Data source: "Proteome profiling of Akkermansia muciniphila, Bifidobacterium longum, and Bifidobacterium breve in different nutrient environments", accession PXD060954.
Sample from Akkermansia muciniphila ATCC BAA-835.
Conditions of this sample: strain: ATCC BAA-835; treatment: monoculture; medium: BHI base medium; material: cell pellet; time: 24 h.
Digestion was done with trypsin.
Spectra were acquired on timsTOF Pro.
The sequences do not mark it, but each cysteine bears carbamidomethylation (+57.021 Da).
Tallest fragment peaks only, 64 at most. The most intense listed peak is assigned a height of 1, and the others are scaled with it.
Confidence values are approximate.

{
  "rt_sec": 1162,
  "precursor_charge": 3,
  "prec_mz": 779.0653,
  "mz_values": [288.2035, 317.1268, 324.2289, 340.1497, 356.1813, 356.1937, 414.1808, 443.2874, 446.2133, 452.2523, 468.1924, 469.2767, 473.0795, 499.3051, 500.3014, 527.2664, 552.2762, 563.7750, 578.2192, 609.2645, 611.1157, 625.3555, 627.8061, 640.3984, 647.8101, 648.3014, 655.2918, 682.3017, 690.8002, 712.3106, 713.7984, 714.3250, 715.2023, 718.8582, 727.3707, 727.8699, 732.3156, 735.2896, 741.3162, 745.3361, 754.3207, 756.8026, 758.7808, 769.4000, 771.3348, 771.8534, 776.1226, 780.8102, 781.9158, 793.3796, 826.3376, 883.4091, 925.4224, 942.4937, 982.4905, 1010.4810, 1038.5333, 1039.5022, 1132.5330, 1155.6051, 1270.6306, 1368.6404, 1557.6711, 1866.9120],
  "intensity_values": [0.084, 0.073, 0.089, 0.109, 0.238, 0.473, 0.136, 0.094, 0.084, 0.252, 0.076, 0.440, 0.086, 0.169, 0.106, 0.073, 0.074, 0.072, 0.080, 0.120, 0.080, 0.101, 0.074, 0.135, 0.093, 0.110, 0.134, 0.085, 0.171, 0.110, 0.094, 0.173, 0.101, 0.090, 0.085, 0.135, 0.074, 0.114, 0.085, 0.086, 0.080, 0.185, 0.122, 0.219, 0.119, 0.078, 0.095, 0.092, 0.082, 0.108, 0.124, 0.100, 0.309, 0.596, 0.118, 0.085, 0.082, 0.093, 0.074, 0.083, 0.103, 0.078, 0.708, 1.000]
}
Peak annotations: {"288.2035": "y2", "317.1268": "internal MAN", "324.2289": "internal IIP", "356.1937": "b4", "414.1808": "internal PMAN", "452.2523": "b5-NH3", "469.2767": "b5", "499.3051": "y4", "718.8582": "y13-NH3(2+)", "727.3707": "y13(2+)", "727.8699": "y13(2+) 13C", "942.4937": "y8", "1038.5333": "y19-NH3(2+)", "1155.6051": "y10", "1866.9120": "y17"}
Top hit: NGAIIPMANPSNNVSEINPNLR (0.90)
Mods: none; Chemical formula: C98H163N31O33S; Calculated monoisotopic mass: 2334.1750 Da; Intensity explained: 39%; Bonds covered: 7 of 21; Protein: Glycoside hydrolase family 31 (Amuc_1008, B2UQU9); Organism: Akkermansia muciniphila; Measured neutral mass: 2334.174 Da; Stretches of unproven order: N1-I4, P6-N9, P10-N12, N13-V14, S15-N18, P19-N20, L21-R22